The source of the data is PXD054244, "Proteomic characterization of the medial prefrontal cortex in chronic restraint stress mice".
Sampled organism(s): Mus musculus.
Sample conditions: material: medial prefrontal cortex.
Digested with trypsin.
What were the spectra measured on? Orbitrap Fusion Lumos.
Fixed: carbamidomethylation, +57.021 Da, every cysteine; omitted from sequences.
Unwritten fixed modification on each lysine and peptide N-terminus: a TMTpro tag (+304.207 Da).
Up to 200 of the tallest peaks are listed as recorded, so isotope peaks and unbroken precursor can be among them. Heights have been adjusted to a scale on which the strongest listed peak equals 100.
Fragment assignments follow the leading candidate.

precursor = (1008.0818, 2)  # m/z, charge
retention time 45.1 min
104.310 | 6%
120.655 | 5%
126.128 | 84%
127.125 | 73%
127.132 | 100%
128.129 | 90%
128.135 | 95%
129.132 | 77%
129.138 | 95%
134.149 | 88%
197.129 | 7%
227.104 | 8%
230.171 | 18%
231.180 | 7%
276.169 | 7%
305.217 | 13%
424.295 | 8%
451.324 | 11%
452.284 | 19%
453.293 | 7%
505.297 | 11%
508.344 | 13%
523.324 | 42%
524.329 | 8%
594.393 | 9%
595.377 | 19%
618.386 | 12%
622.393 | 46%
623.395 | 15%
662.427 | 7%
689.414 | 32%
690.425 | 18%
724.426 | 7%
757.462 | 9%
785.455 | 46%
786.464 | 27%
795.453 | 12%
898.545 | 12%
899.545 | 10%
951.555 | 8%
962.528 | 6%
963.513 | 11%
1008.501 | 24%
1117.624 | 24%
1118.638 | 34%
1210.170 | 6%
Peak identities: y1 +K = 451.324, y2 +G = 508.344, y3 +S = 595.377, y4 +E = 724.426, y5 +A = 795.453, y8 +PPQ = 1117.624, b1 +F = 452.284, b2 +A = 523.324, b3 +V = 622.393, b4 +Y = 785.455, b5 +L = 898.545, a1 = 424.295, a3 = 594.393, a4 = 757.462, intact tag = 305.217, reporter = 126.128, reporter = 127.125, reporter = 127.132, reporter = 128.129, reporter = 128.135, reporter = 129.132, reporter = 129.138, reporter = 134.149, b2+i = 524.329, b3+i = 623.395, b4+i = 786.464, b5+i = 899.545
Call: FAVYLPPQAESGK
P(correct): 99%
Mods: only the fixed ones; Calculated mass: 2014.1385 Da; Bonds covered: 10 of 12; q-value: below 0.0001; From protein: S-formylglutathione hydrolase (Esd, Q9R0P3); Location: 32-44; Precursor neutral mass: 2014.149 Da